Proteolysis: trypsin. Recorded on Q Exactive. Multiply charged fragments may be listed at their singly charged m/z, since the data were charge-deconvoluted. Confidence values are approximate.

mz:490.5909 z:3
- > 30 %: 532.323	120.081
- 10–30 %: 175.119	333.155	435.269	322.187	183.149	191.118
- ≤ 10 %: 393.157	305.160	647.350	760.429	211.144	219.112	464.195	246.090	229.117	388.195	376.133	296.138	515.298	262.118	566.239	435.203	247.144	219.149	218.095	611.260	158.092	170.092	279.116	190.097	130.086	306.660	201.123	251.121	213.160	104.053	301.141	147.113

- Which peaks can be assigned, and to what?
  104.05 [imm M] | 120.08 [imm F] | 158.09 [y1-NH3] | 175.12 [y1] | 183.15 [internal PI-CO] | 191.12 [a2] | 201.12 [internal LD-CO] | 211.14 [internal PI] | 213.16 [internal VL] | 218.10 [internal NM-CO] | 219.11 [b2] | 219.15 [internal FV-CO] | 229.12 [internal LD] | 246.09 [internal NM] | 247.14 [internal FV] | 251.12 [internal MF-CO] | 262.12 [internal FN] | 279.12 [internal MF] | 305.16 [a3] | 322.19 [y2] | 333.16 [b3] | 393.16 [internal FNM] | 435.27 [y3] | 464.20 [b4] | 515.30 [y4-NH3] | 532.32 [y4] | 611.26 [b5] | 647.35 [y5] | 760.43 [y6]

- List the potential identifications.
  AFNMFVLDPIFR
Confidence: 99%
Alternative assignments: -